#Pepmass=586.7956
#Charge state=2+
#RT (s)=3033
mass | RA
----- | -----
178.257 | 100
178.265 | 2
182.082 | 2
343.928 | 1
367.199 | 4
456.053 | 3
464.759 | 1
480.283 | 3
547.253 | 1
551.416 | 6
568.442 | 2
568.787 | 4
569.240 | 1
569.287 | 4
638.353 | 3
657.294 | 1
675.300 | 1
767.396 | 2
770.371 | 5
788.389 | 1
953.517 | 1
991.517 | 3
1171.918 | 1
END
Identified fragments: [(182.082, "y1"), (367.199, "y3"), (480.283, "y4"), (638.353, "y6"), (767.396, "y7"), (991.517, "b9"), (675.300, "b6-H2O"), (788.389, "b7-H2O")]
Possible peptides:
1. ELYEGTLGKY: good
Bonds covered: 5 of 9; Residues the ladder does not order: E1-Y3, G5-T6, G8-K9

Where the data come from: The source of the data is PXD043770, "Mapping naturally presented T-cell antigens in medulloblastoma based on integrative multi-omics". The sample was taken from Homo sapiens. Sample conditions: material: brain tumor tissue; clinical group: medulloblastoma; extract: HLA class I immunoprecipitation (W6/32). Protease treatment was omitted before the peptides were measured. Tandem mass spectra were obtained on Orbitrap Fusion Lumos by means of CID fragmentation.